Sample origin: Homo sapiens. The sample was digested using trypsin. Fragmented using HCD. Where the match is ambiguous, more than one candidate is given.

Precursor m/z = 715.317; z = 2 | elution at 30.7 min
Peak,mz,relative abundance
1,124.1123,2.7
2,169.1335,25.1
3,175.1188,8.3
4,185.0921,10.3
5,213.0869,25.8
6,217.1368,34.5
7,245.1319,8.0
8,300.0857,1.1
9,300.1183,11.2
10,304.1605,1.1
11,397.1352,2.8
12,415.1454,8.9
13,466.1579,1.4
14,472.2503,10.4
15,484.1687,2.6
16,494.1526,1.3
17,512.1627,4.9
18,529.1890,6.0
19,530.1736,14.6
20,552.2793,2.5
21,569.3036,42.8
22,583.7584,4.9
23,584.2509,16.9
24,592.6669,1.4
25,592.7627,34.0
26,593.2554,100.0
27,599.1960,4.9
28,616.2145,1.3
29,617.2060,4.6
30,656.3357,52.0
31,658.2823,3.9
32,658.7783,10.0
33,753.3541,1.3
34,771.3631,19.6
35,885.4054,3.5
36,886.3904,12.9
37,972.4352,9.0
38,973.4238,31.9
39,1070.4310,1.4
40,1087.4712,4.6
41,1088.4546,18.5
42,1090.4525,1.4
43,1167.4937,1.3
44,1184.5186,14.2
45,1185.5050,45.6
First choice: IMPDSN(deam)DSPPAER
Confidence in the match: 99%
Molecular formula: C58H92N16O24S
Calculated monoisotopic mass: 1428.6191 Da
Bond coverage: 11 of 12
Neutral mass: 1428.619 Da
Residues whose order the peaks leave open: P10-A11
What each peak is:
175.1188,y1
304.1605,y2
472.2503,y4
569.3036,y5
656.3357,y6
771.3631,y7
886.3904,y8
973.4238,y9
1088.4546,y10
1185.5050,y11
593.2554,y11++
658.7783,y12++
245.1319,b2
552.2793,y5-NH3
753.3541,y7-H2O
1070.4310,y10-H2O
1167.4937,y11-H2O
584.2509,y11-H2O++
217.1368,a2
185.0921,internal SP
213.0869,internal PD
300.1183,internal PDS
415.1454,internal PDSN(deam)
530.1736,internal PDSN(deam)D
617.2060,internal PDSN(deam)DS